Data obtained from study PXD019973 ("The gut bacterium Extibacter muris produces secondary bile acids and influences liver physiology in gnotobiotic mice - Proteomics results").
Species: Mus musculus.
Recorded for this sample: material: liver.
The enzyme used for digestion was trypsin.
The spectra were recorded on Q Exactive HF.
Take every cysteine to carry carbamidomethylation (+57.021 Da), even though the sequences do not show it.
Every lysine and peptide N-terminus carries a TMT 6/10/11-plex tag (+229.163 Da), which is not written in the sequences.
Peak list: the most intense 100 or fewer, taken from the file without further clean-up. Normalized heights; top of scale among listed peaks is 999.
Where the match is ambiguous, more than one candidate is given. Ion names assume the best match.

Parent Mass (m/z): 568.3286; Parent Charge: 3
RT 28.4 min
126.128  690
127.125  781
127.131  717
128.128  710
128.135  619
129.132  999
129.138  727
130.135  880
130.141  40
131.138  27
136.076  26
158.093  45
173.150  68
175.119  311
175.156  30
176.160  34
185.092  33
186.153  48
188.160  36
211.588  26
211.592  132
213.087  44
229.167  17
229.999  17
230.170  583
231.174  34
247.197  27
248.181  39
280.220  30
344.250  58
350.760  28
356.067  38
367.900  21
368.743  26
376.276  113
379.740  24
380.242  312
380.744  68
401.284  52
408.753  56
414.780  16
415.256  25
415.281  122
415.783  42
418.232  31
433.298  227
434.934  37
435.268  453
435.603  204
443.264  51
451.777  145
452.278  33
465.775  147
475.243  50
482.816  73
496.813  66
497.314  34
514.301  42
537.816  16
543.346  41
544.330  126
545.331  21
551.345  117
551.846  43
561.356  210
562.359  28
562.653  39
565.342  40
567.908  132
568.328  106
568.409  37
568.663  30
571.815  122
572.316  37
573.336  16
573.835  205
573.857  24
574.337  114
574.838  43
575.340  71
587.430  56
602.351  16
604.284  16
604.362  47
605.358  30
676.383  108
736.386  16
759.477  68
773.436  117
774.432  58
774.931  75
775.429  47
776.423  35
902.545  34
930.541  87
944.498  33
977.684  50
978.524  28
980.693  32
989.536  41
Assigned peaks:
y1 +K: 376.276
y2 +G: 433.298
y3 +Q: 561.356
y4 +N(+0.98): 676.383
y5 +P: 773.436
y7 +GN: 944.498
b1 +K: 587.430
b3 +GD: 759.477
b3^2: 380.242
b4^2 +G: 408.753
b5 +N: 930.541
b5^2: 465.775
b6^2 +P: 514.301
b7^2 +N(+0.98): 571.815
y3-H2O: 543.346
y3-NH3: 544.330
a5: 902.545
parent-NH3^3: 562.653
parent^3: 568.328
tag ion: 230.170
tag reporter: 126.128
tag reporter: 127.125
tag reporter: 127.131
tag reporter: 128.128
tag reporter: 128.135
tag reporter: 129.132
tag reporter: 129.138
tag reporter: 130.135
tag reporter: 130.141
tag reporter: 131.138
tag ion isotope: 231.174
b3^2 isotope: 380.744
y3-NH3 isotope: 545.331
y3 isotope: 562.359
parent^3 isotope: 568.663
b7^2 isotope: 572.316
Possible identities: {"KGDGNPN(+0.98)QGK": 0.99}
PTMs: deamidation on N7
Matched intensity: 70%
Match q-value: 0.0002
From protein: Ribosome-binding protein 1 (Rrbp1, Q99PL5)
Protein's organism: Mus musculus
Residues whose order the peaks leave open: G2-D3